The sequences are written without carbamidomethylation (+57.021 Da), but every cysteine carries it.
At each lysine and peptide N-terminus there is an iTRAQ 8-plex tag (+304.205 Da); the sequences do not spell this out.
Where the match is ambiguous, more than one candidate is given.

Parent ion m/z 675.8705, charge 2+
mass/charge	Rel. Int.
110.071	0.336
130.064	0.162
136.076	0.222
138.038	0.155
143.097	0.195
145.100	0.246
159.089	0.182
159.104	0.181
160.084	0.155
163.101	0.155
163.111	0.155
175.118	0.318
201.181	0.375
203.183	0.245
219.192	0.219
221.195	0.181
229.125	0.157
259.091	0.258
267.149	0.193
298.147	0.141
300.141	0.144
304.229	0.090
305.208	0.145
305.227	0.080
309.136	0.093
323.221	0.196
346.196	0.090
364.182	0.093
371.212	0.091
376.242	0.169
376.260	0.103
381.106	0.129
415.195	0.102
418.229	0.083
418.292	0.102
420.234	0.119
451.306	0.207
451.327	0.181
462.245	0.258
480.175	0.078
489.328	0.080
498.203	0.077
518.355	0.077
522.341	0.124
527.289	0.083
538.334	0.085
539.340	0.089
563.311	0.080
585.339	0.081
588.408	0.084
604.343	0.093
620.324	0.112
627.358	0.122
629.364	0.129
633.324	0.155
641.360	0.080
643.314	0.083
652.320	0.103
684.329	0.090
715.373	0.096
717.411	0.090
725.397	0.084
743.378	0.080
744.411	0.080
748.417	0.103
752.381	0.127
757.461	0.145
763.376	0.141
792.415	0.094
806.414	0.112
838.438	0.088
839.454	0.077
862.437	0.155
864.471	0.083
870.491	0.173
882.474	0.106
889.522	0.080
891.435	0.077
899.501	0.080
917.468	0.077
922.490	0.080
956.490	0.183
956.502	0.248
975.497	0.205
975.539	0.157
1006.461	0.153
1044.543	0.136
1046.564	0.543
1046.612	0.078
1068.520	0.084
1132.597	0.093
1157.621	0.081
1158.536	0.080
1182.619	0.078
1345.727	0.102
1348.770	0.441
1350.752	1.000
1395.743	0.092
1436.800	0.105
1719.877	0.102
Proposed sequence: ALVVSDWTR
Posterior probability: 0.90
Could also be: none found
PTMs: only the fixed ones
Theoretical neutral mass: 1349.7610 Da
Protein: NADH:ubiquinone reductase (non-electrogenic) (Ahy_A02g005816, A0A445E8H6)
Organism: Arachis hypogaea
Fragment annotation: 159.089 -> immonium W, 175.118 -> y1, 462.245 -> y3, 489.328 -> b2, 588.408 -> b3, 763.376 -> y6, 862.437 -> y7, 889.522 -> b6, 975.539 -> y8

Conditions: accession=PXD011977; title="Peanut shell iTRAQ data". Organism: Arachis hypogaea. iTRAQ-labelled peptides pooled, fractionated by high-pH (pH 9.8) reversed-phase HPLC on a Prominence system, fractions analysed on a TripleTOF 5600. Sample conditions: run type: fraction series; material: shell; extract: high-pH reversed-phase peptide fraction; itraq channels: mixed treatment conditions. For digestion, trypsin was used. Mass spectrometer used: TripleTOF 5600.